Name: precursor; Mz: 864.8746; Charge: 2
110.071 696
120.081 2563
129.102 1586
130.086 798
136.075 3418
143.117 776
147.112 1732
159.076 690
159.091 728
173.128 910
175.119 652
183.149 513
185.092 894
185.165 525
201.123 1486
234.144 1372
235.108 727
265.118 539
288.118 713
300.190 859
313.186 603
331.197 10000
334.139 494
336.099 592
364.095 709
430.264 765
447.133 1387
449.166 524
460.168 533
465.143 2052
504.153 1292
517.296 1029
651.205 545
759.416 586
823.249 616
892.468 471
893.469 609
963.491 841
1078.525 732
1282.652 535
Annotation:
147.112 y(1) +K
234.144 y(2) +S
331.197 y(3) +P
430.264 y(4) +V
517.296 y(5) +S
759.416 y(7) +EI
1078.525 y(10) +DGF
364.095 b(3) +C[+39.9949]GY
465.143 b(4) +T
651.205 b(6) +GE
823.249 b(8) +DG
129.102 y(1)-18
130.086 y(1)-17
313.186 y(3)-18
447.133 b(4)-18
504.153 b(5)-18
336.099 a(3)
159.076 TG internal
173.128 IS-28 internal
185.092 PS internal
201.123 IS internal
265.118 YT internal
288.118 TGE internal
300.190 ISV internal
334.139 GFE internal
449.166 EDGF internal
120.081 immonium F
136.075 immonium Y
Hits:
#1 C[+39.9949]GYTGEDGFEISVPSK [0.70]
Neutral mass: 1727.735 Da

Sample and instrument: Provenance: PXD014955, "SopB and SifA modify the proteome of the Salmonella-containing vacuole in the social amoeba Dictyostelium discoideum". Species in the dataset: Dictyostelium discoideum and Salmonella enterica subsp. enterica serovar Typhimurium str. 14028S. The study asks how the Salmonella Typhimurium effectors SopB and SifA remodel the Salmonella-containing vacuole in the amoeba Dictyostelium discoideum. Fractions enriched in the vacuoles were isolated from amoebae infected with wild-type, sopB or sifA bacteria and analysed by gel-fractionated shotgun proteomics. Sample conditions: fraction: gel slice 6. Digestion protease: trypsin. Mass spectrometer: Q Exactive. Fragmentation method: HCD.